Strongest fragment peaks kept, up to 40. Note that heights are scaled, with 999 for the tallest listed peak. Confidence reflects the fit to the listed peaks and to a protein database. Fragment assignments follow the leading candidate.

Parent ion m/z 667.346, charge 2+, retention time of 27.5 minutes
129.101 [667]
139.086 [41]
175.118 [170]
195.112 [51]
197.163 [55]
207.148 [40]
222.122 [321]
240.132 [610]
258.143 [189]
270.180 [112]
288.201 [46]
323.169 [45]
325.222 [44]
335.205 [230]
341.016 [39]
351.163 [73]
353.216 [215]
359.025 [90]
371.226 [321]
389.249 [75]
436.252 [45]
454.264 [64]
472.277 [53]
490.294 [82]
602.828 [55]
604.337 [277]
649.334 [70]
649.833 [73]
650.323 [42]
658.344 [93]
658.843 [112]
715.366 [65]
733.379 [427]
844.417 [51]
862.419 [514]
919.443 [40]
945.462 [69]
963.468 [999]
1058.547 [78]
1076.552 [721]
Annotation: 175.118 (y1); 288.201 (y2); 389.249 (y3); 490.294 (y4); 604.337 (y5); 733.379 (y6); 862.419 (y7); 963.468 (y8); 1076.552 (y9); 602.828 (y10^2+); 258.143 (b2); 371.226 (b3); 472.277 (b4); 715.366 (y6-18); 844.417 (y7-18); 1058.547 (y9-18); 240.132 (b2-18); 353.216 (b3-18); 454.264 (b4-18); 658.344 (precursor-18^2+); 658.843 (precursor-18^2+ iso1)
Potential peptides:
  Q(+0.98)KLTEENTTLR	0.99
Formula: C55H96N16O22
Theoretical neutral mass: 1332.6885 Da
Bonds covered: 10 of 10
Source protein: Retrotransposon-derived protein PEG10 (PEG10, Q86TG7)
Species: Homo sapiens
Measured neutral mass: 1332.677 Da
Order taken from the database: none

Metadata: Sampled organism(s): Homo sapiens. The fragmentation method was HCD.